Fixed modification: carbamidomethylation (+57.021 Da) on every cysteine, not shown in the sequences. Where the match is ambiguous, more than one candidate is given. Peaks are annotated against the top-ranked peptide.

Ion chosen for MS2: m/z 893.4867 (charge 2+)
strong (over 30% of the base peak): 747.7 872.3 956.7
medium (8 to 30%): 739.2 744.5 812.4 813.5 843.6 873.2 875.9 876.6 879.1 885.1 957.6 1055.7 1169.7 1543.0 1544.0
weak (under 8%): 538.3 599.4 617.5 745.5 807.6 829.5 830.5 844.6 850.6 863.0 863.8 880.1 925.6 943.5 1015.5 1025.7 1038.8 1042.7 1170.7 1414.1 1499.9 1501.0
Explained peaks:
744.5 → y7
843.6 → y8
956.7 → y9
1055.7 → y10
1169.7 → y11
747.7 → y14++
617.5 → b5
830.5 → b7
943.5 → b8
1042.7 → b9
1038.8 → y10-NH3
599.4 → b5-H2O
812.4 → b7-H2O
925.6 → b8-H2O
1025.7 → b9-NH3
745.5 → y7 isotope
844.6 → y8 isotope
957.6 → y9 isotope
1170.7 → y11 isotope
Peptide: EYPNLNVLVNNAGIQK, probability 90%
Molecular formula: C79H128N22O25
Explained intensity: 48%
Bonds covered: 6 of 15
Order not shown by the fragments: E1-Y2, P3-L5, N10-K16

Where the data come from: Derived from Bacillus subtilis subsp. subtilis str. 168. Recorded for this sample: strain: 168 trp+; material: cells; extract: Lys-C digest; method: LTQ Orbitrap Elite, CID. The data were collected using CID fragmentation. Fragment masses are of low resolution, good to about 0.5 m/z.